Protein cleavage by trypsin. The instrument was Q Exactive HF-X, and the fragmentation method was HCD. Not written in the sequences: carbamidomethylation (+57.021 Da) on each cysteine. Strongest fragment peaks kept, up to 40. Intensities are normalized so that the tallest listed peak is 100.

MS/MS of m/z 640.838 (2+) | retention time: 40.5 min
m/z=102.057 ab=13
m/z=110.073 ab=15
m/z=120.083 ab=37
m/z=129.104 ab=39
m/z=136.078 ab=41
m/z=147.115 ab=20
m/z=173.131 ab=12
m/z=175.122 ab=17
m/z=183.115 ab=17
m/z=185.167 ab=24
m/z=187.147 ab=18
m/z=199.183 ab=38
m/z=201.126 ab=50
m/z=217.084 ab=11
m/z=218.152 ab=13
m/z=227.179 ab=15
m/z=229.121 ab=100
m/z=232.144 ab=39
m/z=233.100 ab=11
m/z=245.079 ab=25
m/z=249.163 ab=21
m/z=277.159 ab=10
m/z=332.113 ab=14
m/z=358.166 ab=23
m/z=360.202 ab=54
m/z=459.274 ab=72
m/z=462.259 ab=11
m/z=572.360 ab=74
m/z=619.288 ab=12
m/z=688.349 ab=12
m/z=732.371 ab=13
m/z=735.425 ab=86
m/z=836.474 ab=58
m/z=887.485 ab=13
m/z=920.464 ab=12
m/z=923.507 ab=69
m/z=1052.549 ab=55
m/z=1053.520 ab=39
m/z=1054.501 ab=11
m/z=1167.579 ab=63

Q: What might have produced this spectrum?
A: IDESTYLVQGR - 0.99

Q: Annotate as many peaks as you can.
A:
mz,ion
102.057,E immonium
136.078,Y immonium
175.122,y1
201.126,a2
217.084,ES internal
229.121,b2
232.144,y2
245.079,DE internal
249.163,YL-CO internal
277.159,YL internal
332.113,DES internal
358.166,b3
360.202,y3
459.274,y4
462.259,y8++
572.360,y5
735.425,y6
836.474,y7
923.507,y8
1052.549,y9
1167.579,y10